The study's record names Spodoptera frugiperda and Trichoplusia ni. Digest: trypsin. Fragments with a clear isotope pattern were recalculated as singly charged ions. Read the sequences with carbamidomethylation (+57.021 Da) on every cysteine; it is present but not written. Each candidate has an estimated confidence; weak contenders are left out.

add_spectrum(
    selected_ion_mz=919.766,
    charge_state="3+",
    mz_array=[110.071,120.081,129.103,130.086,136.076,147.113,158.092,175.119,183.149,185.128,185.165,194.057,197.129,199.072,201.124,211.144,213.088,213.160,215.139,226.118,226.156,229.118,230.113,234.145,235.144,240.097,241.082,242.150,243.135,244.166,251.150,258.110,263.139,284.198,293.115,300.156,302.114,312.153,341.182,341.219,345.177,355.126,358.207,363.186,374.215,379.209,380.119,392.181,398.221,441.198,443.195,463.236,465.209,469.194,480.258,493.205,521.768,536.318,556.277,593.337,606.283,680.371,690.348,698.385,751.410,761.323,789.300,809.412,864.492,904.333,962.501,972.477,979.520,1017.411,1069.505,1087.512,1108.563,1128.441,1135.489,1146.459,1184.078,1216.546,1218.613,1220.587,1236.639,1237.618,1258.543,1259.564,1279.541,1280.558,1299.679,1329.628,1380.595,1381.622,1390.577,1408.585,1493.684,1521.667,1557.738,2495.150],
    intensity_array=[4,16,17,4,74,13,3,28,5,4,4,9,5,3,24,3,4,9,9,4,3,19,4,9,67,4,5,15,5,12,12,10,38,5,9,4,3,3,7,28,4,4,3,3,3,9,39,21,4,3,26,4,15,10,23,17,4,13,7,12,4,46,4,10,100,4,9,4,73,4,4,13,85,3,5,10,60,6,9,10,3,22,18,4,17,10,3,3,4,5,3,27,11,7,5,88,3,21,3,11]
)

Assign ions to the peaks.
y(1) (175.12) | y(3) (379.21) | y(4) (480.26) | y(5) (593.34) | y(6) (680.37) | y(7) (751.41) | y(8) (864.49) | y(9) (979.52) | y(10) (1108.56) | y(19)^2 (1069.51) | y(22) (2495.15) | b(2) (263.14) | b(3) (392.18) | b(9) (1135.49) | b(11) (1279.54) | b(12) (1408.59) | b(13) (1521.67) | y(1)-17 (158.09) | y(9)-17 (962.50) | y(11)-18 (1218.61) | b(12)-18 (1390.58) | a(2) (235.14) | a(12) (1380.60) | int(LA) (185.13) | int(IT-18) (197.13) | int(SI) (201.12) | int(IT) (215.14) | int(LD) (229.12) | int(QE-28) (230.11) | int(QE-18) (240.10) | int(IQ) (242.15) | int(EL) (243.14) | int(QE) (258.11) | int(YE) (293.12) | int(N(deam)LA) (300.16) | imm(F) (120.08) | imm(Y) (136.08)

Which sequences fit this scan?
1. VYELDERDDGSEIQEN(deam)LASITGFR [high, 99%]

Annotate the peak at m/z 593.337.
The peak at m/z 593.337 is y(5): the last 5 residues (ITGFR), charge 1+.